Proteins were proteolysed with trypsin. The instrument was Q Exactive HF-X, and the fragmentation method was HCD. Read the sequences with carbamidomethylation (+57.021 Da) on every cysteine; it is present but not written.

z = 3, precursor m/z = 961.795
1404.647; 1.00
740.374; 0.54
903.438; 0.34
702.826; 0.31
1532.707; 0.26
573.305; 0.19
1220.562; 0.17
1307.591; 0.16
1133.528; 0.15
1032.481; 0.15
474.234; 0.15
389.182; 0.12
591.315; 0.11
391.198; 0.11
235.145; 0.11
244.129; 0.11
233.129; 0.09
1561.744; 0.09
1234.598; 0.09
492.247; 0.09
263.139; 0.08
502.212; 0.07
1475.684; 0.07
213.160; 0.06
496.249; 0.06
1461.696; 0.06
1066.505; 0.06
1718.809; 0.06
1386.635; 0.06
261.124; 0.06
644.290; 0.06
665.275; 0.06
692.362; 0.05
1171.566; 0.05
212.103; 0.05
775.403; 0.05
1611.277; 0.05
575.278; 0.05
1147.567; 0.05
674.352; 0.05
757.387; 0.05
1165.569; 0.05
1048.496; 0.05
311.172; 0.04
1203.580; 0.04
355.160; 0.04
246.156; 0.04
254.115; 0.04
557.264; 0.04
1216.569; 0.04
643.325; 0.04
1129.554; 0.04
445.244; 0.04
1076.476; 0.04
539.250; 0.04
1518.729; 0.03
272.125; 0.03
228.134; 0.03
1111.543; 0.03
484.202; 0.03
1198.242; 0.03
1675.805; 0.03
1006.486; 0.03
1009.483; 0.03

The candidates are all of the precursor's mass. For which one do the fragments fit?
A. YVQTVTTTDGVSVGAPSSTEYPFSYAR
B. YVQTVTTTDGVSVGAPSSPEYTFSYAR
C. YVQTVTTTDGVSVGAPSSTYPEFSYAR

(A)
Series b and y, matched ions: 22 for A, 19 for B and 20 for C.

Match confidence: confident
Identified fragments:
| m/z | ion |
|---|---|
| 228.13 | VQ internal |
| 233.13 | YP-CO internal |
| 235.15 | a2 |
| 244.13 | GVS internal |
| 246.16 | y2 |
| 261.12 | YP internal |
| 263.14 | b2 |
| 272.13 | DGV internal |
| 391.20 | b3 |
| 474.23 | b4-H2O |
| 492.25 | b4 |
| 496.25 | y4 |
| 502.21 | PSSTE internal |
| 573.31 | b5-H2O |
| 591.32 | b5 |
| 643.33 | y5 |
| 665.28 | PSSTEY internal |
| 674.35 | b6-H2O |
| 692.36 | b6 |
| 702.83 | y12++ |
| 740.37 | y6 |
| 775.40 | b7-H2O |
| 903.44 | y7 |
| 1009.48 | b9 |
| 1032.48 | y8 |
| 1048.50 | b10-H2O |
| 1066.51 | b10 |
| 1133.53 | y9 |
| 1147.57 | b11-H2O |
| 1165.57 | b11 |
| 1220.56 | y10 |
| 1234.60 | b12-H2O |
| 1307.59 | y11 |
| 1386.64 | y12-H2O |
| 1404.65 | y12 |
| 1475.68 | y13 |
| 1532.71 | y14 |
| 1718.81 | y16 |